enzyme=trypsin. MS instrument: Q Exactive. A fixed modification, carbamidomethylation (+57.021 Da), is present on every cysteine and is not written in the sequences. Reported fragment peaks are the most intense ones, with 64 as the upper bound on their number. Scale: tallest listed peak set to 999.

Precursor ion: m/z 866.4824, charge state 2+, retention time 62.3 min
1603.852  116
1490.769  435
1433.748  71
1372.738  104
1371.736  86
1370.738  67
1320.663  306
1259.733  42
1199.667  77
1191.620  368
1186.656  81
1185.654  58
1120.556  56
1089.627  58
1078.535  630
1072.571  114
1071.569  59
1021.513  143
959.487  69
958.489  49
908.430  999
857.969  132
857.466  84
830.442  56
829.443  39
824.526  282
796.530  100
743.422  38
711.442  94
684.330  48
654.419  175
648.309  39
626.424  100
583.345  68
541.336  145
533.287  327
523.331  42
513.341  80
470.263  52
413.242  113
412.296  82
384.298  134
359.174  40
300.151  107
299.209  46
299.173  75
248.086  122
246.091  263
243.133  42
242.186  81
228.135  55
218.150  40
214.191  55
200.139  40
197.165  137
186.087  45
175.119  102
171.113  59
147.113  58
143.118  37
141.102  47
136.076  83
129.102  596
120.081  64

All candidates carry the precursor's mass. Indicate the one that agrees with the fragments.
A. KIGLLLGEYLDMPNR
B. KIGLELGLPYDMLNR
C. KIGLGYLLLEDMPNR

B, KIGLELGLPYDMLNR. How many b and y ions match? 10 for A, 19 for B and 8 for C.

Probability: 90%
Assignments:
immonium Y: 136.076
internal-IG-CO: 143.118
internal-IG: 171.113
y1: 175.119
internal-LN-CO: 200.139
a2: 214.191
internal-LN: 228.135
b2: 242.186
internal-LE: 243.133
b3: 299.209
internal-GLE: 300.151
internal-MLN: 359.174
a4: 384.298
b4: 412.296
internal-IGLE: 413.242
a5: 513.341
y4: 533.287
b5: 541.336
a6: 626.424
y5: 648.309
b6: 654.419
b7: 711.442
a8: 796.530
b8: 824.526
prec-H2O^2: 857.466
prec-NH3^2: 857.969
y7: 908.430
y8: 1021.513
y9: 1078.535
y10: 1191.620
b11: 1199.667
y11: 1320.663
y12: 1433.748
y13: 1490.769
y14: 1603.852